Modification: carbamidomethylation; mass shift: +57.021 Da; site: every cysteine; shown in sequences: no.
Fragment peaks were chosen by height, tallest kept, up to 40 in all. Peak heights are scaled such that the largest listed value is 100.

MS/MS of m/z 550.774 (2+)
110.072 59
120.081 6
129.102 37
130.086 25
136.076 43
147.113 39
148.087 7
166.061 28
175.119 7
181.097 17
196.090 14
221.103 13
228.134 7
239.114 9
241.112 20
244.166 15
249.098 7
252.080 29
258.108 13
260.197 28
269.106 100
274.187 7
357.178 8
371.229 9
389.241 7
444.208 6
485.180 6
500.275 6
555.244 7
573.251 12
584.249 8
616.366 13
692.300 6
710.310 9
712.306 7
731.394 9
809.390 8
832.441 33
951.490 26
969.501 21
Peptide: MHTDVQELK, probability 99%
Mods: none
Formula: C46H77N13O16S
Intensity explained: 70%
Backbone bonds with an ion: 8 of 8
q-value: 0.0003
Neutral mass: 1099.533 Da
Assignments:
mz,ion
147.113,y1
260.197,y2
389.241,y3
616.366,y5
731.394,y6
832.441,y7
969.501,y8
269.106,b2
485.180,b4
584.249,b5
712.306,b6
129.102,y1-H2O
130.086,y1-NH3
371.229,y3-H2O
500.275,y4-NH3
951.490,y8-H2O
241.112,a2
221.103,int(HT-H2O)
228.134,int(VQ)
239.114,int(HT)
258.108,int(QE)
357.178,int(VQE)
444.208,int(TDVQ)
110.072,imm H

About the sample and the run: Species in the dataset: Spodoptera frugiperda and Trichoplusia ni. The protease here was trypsin. Where isotope peaks gave a fragment's charge, it was converted to its singly charged m/z.